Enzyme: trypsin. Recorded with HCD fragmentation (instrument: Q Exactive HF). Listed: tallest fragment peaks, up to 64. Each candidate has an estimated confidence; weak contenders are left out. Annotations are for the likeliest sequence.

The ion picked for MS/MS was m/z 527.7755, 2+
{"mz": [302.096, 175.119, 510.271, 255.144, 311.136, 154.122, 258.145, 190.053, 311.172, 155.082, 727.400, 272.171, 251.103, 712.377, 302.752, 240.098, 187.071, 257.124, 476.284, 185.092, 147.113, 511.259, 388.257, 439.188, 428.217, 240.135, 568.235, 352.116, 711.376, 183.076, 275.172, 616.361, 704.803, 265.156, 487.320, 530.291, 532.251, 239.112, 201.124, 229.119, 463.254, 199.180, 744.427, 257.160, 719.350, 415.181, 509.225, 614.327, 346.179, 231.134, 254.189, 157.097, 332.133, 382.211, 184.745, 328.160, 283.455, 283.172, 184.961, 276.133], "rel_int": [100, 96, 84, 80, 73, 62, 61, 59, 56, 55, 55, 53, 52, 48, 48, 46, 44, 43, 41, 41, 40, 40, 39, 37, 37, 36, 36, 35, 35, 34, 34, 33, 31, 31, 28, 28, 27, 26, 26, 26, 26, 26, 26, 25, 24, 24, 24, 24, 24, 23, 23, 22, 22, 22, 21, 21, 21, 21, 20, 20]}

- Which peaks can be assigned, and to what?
  y1 +K = 147.113, y2 +Q = 275.172, y3 +L = 388.257, y4 +V = 487.320, y5 +E = 616.361, y6 +Q = 744.427, b2 +[Gln->pyro-Glu]-QA = 183.076, b3 +Q = 311.136, b4 +Q = 439.188, b5 +E = 568.235, y2-H2O = 257.160, y2-NH3 = 258.145, y6-NH3 = 727.400, y8-H2O++ = 463.254, a2 = 155.082, int(AQQ) = 328.160

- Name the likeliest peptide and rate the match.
    [Gln->pyro-Glu]-QAQQEVLQK (confidence 99%)

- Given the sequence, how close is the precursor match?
  m/z calculated: 527.7800. Resulting error: -8.6 ppm.

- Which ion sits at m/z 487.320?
  The annotation at m/z 487.320 is y4, which stands for the last 4 residues (VLQK), charge 1+.

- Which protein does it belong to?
  MI domain-containing protein (CHLRE_12g529950v5, A0A2K3D4R1), residues 91 to 99.